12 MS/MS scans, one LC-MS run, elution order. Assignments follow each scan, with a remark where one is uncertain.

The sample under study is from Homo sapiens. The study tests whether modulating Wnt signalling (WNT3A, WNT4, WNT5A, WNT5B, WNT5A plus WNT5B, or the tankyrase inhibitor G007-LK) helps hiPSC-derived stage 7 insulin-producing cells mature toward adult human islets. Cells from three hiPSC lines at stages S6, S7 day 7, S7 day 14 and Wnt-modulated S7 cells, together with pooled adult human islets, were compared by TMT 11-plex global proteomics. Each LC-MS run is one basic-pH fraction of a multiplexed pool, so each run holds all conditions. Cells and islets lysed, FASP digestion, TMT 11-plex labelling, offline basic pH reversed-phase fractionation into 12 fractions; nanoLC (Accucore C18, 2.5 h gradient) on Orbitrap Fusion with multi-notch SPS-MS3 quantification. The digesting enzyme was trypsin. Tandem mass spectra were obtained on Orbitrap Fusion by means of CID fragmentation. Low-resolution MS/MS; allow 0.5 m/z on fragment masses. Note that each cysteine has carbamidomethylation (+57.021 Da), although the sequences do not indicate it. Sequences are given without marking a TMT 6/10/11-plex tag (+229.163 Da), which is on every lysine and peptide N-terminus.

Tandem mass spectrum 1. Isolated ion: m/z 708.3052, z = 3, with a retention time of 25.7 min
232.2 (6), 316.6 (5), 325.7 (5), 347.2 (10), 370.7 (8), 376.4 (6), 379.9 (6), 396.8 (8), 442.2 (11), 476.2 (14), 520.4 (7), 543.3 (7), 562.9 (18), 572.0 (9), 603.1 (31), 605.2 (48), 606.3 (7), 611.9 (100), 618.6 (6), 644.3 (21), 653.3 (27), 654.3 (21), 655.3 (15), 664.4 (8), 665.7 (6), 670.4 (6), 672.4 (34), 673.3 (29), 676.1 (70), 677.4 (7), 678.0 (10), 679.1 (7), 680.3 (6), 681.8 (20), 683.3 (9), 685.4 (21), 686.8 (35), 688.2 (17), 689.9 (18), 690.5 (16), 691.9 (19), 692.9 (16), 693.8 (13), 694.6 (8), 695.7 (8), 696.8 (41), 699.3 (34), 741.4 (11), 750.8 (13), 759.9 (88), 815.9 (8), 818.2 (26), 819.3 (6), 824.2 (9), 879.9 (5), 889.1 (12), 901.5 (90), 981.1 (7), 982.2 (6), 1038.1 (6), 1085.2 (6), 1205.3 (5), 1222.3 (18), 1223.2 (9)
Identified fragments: 232.2 y2, 347.2 y3, 476.2 y4, 605.2 y5, 818.2 y7, 1222.3 y11, 611.9 y11 2+, 691.9 y12 2+, 741.4 b4, 901.5 b5, 572.0 b8 2+, 653.3 b9 2+, 759.9 b11 2+, 824.2 b12 2+, 889.1 b13 2+, 562.9 b8-H2O 2+, 644.3 b9-H2O 2+, 750.8 b11-H2O 2+, 879.9 b13-H2O 2+, 606.3 y5 M+1, 819.3 y7 M+1, 1223.2 y11 M+1
ID: YTCSCPSGYNVEEN[Deamidated]GR
Certainty: strong, 90%
Next best: none in contention

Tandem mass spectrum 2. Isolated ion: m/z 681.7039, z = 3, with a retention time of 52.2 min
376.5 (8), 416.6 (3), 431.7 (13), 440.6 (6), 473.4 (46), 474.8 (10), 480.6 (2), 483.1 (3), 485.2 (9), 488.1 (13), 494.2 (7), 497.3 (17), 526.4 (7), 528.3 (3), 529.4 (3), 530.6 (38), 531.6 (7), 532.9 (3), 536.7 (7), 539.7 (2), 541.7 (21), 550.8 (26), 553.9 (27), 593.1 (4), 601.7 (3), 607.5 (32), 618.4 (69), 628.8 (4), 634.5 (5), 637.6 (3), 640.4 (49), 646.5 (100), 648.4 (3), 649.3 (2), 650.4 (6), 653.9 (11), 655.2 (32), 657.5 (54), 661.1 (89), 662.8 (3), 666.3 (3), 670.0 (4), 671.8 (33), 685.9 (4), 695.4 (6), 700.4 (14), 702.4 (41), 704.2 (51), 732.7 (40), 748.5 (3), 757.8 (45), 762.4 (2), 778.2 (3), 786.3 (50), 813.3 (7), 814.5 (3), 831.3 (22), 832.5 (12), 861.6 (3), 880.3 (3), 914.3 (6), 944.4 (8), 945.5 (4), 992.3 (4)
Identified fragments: none made
ID: unknown

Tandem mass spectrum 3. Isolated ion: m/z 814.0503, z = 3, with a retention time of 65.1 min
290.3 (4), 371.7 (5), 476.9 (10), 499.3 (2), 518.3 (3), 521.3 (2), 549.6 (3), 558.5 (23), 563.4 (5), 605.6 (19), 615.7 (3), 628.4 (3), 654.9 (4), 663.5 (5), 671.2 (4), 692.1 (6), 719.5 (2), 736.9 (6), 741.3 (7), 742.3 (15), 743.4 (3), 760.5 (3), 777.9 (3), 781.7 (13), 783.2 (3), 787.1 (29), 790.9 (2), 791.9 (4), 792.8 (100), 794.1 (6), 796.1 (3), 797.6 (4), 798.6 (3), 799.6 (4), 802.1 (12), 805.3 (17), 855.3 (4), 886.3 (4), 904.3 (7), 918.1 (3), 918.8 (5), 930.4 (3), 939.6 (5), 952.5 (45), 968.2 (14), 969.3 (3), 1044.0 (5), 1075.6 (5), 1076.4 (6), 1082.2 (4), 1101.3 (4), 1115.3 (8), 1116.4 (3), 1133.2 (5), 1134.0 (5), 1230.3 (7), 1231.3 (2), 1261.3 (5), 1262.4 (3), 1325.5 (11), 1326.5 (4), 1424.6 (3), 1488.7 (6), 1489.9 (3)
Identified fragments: 518.3 y4, 742.3 y6, 855.3 y7, 952.5 y8, 476.9 y8 2+, 558.5 y9 2+, 615.7 y10 2+, 736.9 y12 2+, 939.6 y15 2+, 692.1 b4, 805.3 b5, 968.2 b6, 1325.5 b9, 1488.7 b10, 743.4 y6 M+1, 969.3 b6 M+1, 1326.5 b9 M+1, 1489.9 b10 M+1
ID: M[Oxidation]ADELYNQDYPIHSVEDR
Certainty: very strong, 99%
Next best: none in contention

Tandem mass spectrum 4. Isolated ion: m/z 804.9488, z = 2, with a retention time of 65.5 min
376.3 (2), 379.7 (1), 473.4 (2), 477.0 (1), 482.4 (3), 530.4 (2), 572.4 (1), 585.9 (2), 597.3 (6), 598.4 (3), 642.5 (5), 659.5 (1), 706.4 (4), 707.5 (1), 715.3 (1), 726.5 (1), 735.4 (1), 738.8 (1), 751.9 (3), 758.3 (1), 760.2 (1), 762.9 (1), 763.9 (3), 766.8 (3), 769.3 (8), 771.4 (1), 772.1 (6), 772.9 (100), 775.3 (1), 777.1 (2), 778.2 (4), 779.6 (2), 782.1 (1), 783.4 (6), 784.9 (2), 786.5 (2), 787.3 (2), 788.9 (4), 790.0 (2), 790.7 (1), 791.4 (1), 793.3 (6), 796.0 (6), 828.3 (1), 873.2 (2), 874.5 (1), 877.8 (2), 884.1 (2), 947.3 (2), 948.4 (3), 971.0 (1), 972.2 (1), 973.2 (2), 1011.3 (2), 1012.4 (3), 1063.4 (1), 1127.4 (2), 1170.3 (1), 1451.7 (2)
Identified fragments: 482.4 b2, 597.3 b3, 598.4 b3 M+1
ID: HDDYLVM[Oxidation]LK picked at isotope +1
Certainty: moderate, 65%
Next best: none in contention

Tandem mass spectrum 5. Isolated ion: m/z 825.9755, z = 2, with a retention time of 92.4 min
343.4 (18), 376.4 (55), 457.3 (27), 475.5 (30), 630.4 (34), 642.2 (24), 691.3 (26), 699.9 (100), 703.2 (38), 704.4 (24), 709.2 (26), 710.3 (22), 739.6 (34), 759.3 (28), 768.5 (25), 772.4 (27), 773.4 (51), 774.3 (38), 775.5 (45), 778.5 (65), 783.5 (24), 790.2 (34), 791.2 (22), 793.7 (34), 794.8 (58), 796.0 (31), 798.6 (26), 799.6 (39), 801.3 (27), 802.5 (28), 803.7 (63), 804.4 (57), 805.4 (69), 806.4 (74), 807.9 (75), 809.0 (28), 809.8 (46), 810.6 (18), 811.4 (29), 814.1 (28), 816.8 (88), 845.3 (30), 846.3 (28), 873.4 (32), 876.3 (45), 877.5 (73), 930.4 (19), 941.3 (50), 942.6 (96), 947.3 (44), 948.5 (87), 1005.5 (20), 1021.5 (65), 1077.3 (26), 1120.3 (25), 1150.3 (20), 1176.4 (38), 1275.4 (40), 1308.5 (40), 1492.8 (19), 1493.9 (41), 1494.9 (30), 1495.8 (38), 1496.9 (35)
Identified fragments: 376.4 y1, 475.5 y2, 778.5 y5, 1021.5 y8, 1308.5 y11, 343.4 b1, 630.4 b4, 873.4 b7, 930.4 b8, 1077.3 b9, 1176.4 b10, 457.3 y2-H2O, 816.8 parent-H2O 2+
ID: LGTEGGEGFVVK
Certainty: very strong, 99%
Next best: none in contention

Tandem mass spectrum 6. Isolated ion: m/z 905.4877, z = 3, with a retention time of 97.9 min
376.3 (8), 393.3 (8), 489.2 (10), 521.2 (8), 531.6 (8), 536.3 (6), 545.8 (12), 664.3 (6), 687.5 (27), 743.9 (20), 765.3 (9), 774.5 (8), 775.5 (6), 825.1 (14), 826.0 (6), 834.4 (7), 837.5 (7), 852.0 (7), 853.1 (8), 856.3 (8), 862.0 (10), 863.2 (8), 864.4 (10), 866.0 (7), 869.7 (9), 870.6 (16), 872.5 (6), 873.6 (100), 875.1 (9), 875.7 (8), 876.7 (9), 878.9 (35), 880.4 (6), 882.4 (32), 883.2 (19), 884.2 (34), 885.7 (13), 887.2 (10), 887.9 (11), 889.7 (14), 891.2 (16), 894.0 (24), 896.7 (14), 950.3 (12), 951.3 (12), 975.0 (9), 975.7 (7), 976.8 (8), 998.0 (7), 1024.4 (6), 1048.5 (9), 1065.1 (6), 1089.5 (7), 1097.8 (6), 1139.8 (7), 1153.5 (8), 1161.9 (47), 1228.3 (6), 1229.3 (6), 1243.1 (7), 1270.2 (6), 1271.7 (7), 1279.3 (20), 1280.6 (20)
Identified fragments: 376.3 y1, 536.3 y2, 664.3 y3, 765.3 y4, 950.3 y6, 869.7 y13 2+, 393.3 b1, 976.8 b4, 489.2 b4 2+, 545.8 b5 2+, 743.9 b9 2+, 825.1 b10 2+, 882.4 b11 2+, 975.0 b13 2+, 873.6 b11-H2O 2+, 1048.5 y14 2+ or y7-NH3
ID: YPEKLPGELYDANTQCK picked at isotope +1
Certainty: moderate, 70%
Next best: YPEKLPGELYDAN[Deamidated]TQCK [very weak, 30%]
The 1 Da shift has two readings: isotope or deamidation.

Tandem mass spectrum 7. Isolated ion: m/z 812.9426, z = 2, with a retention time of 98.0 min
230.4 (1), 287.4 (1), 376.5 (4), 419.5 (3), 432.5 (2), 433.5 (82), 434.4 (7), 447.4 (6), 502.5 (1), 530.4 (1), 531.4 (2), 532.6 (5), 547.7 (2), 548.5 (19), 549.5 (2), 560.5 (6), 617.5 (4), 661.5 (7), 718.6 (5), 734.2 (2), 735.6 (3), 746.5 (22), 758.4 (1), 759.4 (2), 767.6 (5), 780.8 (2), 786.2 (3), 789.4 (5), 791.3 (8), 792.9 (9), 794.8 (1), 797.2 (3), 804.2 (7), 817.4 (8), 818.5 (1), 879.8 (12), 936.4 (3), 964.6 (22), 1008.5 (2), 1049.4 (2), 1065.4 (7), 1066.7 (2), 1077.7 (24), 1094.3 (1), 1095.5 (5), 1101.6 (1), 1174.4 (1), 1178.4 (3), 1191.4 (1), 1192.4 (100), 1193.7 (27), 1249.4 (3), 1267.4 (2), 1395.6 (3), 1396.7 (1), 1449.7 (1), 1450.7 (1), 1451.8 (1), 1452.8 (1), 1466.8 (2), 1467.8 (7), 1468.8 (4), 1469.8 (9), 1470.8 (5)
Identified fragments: 376.5 y1, 433.5 y2, 548.5 y3, 661.5 y4, 879.8 y6, 447.4 b2, 560.5 b3, 617.5 b4, 746.5 b5, 817.4 b6, 964.6 b7, 1077.7 b8, 531.4 y3-NH3, 532.6 a3, 718.6 a5, 804.2 parent-H2O 2+, 434.4 y2 M+1, 549.5 y3 M+1, 818.5 b6 M+1
ID: GCLGEAFLN[Deamidated]GK
Certainty: very strong, 98%
Next best: none in contention

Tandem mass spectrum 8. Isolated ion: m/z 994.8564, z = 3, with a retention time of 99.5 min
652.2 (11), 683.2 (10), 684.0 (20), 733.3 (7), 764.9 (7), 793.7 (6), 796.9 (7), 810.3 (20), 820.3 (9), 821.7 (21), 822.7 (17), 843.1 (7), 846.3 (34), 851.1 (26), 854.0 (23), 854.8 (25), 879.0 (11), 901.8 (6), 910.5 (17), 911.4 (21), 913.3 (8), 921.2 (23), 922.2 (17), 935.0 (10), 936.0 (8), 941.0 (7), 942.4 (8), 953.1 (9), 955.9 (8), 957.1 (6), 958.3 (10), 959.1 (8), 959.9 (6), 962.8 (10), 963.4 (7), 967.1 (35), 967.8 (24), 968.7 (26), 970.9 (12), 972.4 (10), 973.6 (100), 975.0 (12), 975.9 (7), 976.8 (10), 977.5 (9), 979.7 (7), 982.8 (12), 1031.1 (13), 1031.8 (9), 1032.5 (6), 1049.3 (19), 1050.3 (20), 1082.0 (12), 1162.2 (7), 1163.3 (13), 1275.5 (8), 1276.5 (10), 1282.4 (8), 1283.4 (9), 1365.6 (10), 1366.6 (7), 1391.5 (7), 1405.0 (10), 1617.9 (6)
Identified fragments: 733.3 y6, 820.3 y7, 1049.3 y9, 1365.6 b8, 854.0 b11 2+, 910.5 b12 2+, 967.1 b13 2+, 1031.1 b14 2+, 1082.0 b15 2+, 1032.5 y9-NH3, 958.3 b13-H2O 2+, 1366.6 b8 M+1
ID: KM[Oxidation]LSETSNPEDLIQTSSTEQLR picked at isotope +1
Certainty: strong, 85%
Next best: none in contention

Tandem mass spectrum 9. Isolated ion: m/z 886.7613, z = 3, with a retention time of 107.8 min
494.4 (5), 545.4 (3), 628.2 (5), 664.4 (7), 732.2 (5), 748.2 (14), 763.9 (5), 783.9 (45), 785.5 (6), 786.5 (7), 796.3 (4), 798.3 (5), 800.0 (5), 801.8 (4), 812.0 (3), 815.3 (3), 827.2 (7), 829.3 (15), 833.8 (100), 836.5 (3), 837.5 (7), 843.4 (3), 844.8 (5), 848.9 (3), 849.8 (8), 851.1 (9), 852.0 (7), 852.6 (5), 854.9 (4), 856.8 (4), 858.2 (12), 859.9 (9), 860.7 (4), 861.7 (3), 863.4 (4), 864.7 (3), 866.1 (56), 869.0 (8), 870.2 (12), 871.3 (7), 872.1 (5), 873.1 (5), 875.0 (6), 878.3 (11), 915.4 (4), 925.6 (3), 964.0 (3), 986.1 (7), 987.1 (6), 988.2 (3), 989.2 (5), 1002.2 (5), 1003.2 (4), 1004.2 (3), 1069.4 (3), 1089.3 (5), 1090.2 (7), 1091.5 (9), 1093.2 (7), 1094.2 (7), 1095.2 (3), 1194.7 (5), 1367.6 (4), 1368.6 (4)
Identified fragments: none made
ID: no peptide assigned

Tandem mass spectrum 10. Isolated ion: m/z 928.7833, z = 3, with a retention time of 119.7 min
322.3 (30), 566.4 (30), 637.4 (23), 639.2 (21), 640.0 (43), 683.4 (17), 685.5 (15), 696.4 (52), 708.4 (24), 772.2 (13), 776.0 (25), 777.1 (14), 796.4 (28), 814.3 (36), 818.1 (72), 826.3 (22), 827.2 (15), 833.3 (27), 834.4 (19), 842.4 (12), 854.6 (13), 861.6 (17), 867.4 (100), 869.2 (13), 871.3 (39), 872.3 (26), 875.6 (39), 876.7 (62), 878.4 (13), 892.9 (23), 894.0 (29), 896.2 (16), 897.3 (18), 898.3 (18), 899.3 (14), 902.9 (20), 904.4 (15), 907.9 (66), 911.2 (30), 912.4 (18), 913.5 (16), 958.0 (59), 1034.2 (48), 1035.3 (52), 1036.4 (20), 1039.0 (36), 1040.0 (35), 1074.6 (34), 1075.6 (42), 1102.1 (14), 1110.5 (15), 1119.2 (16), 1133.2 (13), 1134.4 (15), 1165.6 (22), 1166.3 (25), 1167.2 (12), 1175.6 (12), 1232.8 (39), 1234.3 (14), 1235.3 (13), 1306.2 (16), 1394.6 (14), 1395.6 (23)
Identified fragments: 322.3 y2, 637.4 y5, 708.4 y6, 871.3 y7, 1034.2 y8, 1394.6 y11, 1110.5 y19 2+, 566.4 b3, 639.2 b10 2+, 696.4 b11 2+, 776.0 b12 2+, 826.3 b13 2+, 875.6 b14 2+, 1039.0 b16 2+, 1074.6 b17 2+, 872.3 y7 M+1
ID: HAQPTCPGAQLCTVYYASLN[Deamidated]FR
Certainty: strong, 95%
Next best: none in contention

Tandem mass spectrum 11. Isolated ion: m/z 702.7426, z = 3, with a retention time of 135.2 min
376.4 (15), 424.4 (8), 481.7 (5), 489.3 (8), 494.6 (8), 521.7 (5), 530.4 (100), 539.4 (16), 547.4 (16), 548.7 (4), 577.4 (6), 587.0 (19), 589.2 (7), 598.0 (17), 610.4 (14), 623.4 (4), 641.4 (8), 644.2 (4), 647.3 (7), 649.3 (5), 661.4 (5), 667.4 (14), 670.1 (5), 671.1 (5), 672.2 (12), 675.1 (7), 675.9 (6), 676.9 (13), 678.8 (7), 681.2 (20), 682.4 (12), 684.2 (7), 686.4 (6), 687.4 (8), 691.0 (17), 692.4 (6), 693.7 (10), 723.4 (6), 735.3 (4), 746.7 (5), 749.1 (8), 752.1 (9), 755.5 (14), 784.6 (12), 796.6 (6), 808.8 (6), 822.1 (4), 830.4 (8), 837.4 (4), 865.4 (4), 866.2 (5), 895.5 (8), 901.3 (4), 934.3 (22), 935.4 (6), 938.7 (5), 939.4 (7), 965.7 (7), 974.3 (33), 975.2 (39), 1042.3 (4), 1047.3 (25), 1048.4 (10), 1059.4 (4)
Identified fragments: 376.4 y1, 539.4 y2, 610.4 y3, 723.4 y4, 837.4 y5, 934.3 y6, 1047.3 y7, 822.1 y12 2+, 895.5 y13 2+, 577.4 b3, 1059.4 b7, 530.4 b7 2+, 587.0 b8 2+, 692.4 b10 2+, 784.6 b12 2+, 830.4 b5-NH3, 935.4 y6 M+1, 1048.4 y7 M+1
ID: SFLNRPDLPNLAYK
Certainty: very strong, 99%
Next best: none in contention

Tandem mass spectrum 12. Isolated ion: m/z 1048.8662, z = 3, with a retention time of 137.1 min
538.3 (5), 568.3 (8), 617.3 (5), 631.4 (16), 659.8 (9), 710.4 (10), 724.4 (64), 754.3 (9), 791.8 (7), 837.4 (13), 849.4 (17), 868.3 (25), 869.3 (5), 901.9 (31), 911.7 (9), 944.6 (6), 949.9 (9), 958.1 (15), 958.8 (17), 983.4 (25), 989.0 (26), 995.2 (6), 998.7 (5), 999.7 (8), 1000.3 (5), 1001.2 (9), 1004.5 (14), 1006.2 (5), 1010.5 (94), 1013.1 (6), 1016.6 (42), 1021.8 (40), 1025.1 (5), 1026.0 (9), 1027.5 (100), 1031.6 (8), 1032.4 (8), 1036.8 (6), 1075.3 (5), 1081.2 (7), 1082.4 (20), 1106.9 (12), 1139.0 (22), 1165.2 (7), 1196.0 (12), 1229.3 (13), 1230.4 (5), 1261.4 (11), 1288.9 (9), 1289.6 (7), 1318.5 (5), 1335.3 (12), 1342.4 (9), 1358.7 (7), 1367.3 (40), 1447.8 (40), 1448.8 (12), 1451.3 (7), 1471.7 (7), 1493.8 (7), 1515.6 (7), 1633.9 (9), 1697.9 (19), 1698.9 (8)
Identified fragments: 568.3 y5, 754.3 y6, 868.3 y7, 983.4 y8, 1082.4 y9, 1229.3 y10, 1342.4 y11, 1471.7 y12, 1697.9 y14, 849.4 y14 2+, 538.3 b5 2+, 1261.4 b7, 631.4 b7 2+, 1318.5 b8, 659.8 b8 2+, 1447.8 b9, 724.4 b9 2+, 837.4 b11 2+, 901.9 b12 2+, 958.8 b13 2+, 1139.0 b16 2+, 1196.0 b17 2+, 1288.9 b18 2+, 1367.3 b19 2+, 911.7 b19 3+, 1451.3 b21 2+, 1010.5 b22 3+, 791.8 y13-H2O 2+, 944.6 b4-NH3, 949.9 b13-NH3 2+ or b13-H2O 2+, 869.3 y7 M+1, 1230.4 y10 M+1, 1448.8 b9 M+1, 1698.9 y14 M+1
ID: KLNFNGEGEPEELM[Oxidation]VDNWRPAQP
Certainty: very strong, 99%
Next best: none in contention